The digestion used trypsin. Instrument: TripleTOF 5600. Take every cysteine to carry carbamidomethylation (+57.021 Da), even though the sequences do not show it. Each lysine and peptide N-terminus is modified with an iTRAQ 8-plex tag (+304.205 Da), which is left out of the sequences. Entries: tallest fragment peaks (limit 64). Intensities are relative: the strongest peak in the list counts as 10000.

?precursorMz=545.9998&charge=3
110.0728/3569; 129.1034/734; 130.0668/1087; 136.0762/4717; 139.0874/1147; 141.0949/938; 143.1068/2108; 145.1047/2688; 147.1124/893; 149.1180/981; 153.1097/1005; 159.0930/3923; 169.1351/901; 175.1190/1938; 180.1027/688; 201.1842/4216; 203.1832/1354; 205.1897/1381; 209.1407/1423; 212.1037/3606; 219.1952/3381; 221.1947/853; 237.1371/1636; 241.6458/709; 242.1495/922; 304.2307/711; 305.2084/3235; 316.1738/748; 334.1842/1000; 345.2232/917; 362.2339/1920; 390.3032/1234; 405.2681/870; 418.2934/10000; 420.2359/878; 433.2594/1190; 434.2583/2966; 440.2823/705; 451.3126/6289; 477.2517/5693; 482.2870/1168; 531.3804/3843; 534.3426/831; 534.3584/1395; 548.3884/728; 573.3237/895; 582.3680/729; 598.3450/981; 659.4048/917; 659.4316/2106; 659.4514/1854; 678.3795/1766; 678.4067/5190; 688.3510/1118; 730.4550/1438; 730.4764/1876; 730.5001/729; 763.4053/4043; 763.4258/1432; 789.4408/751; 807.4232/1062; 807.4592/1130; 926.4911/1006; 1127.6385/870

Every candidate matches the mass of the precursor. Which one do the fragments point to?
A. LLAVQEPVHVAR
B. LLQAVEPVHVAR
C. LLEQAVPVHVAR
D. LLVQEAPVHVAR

B (LLQAVEPVHVAR). b and y ions matched: 8 for A, 10 for B, 7 for C and 7 for D.

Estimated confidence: confident
Identified fragments: y1+ (175.12), y3+ (345.22), y4+ (482.29), y4++ (241.65), y6+ (678.41), y7+ (807.46), b1+ (418.29), b2+ (531.38), b3+ (659.43), b4+ (730.48), y7-H2O+ (789.44), a1+ (390.30), int(PVHV) (433.26), Imm-H (110.07)